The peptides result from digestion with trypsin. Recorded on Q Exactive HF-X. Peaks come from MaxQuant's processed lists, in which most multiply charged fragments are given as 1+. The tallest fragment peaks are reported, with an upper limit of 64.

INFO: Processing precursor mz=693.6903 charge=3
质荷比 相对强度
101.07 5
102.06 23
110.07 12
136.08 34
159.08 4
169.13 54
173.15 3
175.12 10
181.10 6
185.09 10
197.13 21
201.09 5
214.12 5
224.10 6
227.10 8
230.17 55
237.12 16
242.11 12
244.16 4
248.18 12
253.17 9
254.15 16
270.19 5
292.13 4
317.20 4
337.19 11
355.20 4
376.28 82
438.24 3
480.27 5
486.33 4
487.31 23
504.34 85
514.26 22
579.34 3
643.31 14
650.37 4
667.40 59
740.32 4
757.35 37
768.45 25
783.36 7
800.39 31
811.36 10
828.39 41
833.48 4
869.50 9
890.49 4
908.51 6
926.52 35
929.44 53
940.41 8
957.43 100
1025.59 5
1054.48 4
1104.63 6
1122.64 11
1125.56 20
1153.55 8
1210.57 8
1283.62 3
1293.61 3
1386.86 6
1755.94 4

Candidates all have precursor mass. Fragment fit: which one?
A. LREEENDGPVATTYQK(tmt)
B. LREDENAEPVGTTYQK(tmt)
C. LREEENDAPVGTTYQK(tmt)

Choose B, LREDENAEPVGTTYQK(tmt). How many b and y ions match? 7 for A, 17 for B and 13 for C.

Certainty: firm, 99%
Ions assigned: 101.07 imm(Q), 102.06 imm(E), 136.08 imm(Y), 159.08 internal-GT, 169.13 internal-PV-CO, 197.13 internal-PV, 201.09 internal-AE, 227.10 internal-EP, 230.17 whole tag, 244.16 y2-NH3++, 253.17 b2-NH3, 254.15 internal-PVG, 270.19 b2, 292.13 internal-YQ, 355.20 internal-PVGT, 376.28 y1, 486.33 y2-H2O, 487.31 y2-NH3, 504.34 y2, 514.26 b4, 643.31 b5, 650.37 y3-NH3, 667.40 y3, 740.32 b6-NH3, 757.35 b6, 768.45 y4, 800.39 a7, 811.36 b7-NH3, 828.39 b7, 869.50 y5, 908.51 y6-H2O, 926.52 y6, 929.44 a8, 940.41 b8-NH3, 957.43 b8, 1025.59 y7, 1054.48 b9, 1104.63 y8-H2O, 1122.64 y8, 1125.56 a10, 1153.55 b10, 1210.57 b11, 1293.61 b12-H2O